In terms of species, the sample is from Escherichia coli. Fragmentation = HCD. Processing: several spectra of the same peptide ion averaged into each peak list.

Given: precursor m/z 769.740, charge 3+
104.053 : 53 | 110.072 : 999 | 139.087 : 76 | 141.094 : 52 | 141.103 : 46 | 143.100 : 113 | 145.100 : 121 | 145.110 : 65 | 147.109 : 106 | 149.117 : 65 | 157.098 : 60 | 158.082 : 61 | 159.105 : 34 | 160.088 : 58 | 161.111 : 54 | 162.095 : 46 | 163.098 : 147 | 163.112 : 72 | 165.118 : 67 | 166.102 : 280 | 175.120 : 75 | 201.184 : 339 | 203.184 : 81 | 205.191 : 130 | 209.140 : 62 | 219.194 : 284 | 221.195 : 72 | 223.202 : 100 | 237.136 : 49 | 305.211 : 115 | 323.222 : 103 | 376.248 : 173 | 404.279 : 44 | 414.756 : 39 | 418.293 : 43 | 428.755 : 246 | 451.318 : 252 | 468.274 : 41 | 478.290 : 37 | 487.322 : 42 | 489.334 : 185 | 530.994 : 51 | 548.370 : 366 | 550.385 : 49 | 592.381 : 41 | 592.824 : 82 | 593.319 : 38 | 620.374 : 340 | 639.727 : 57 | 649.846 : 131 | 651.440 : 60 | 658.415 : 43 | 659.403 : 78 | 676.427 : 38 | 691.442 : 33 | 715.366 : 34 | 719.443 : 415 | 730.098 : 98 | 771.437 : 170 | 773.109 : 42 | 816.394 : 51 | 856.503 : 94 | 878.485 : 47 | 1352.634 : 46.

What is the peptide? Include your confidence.
1. (itraq8)-ALMVHVGGDNMSDQPK(itraq8)	99%

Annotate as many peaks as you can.
110.072: H immonium
719.443: b4
548.370: y2
620.374: b3
451.318: y1
428.755: b5²⁺
489.334: b2
376.248: b1
649.846: b10²⁺
305.211: cleaved tag
856.503: b5
592.824: b9²⁺
659.403: y3-NH3
209.140: int VH-CO
157.098: int VG
104.053: M immonium
816.394: b13²⁺
237.136: int VH
878.485: y5
1352.634: y10
658.415: y3-H2O
592.381: a3
593.319: b9²⁺ isotope
676.427: y3
478.290: b6²⁺
715.366: b11²⁺
691.442: a4

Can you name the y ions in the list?
y1, y2, y3, y5 and y10.

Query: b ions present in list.
b1, b2, b3, b4, b5, b6, b9, b10, b11 and b13.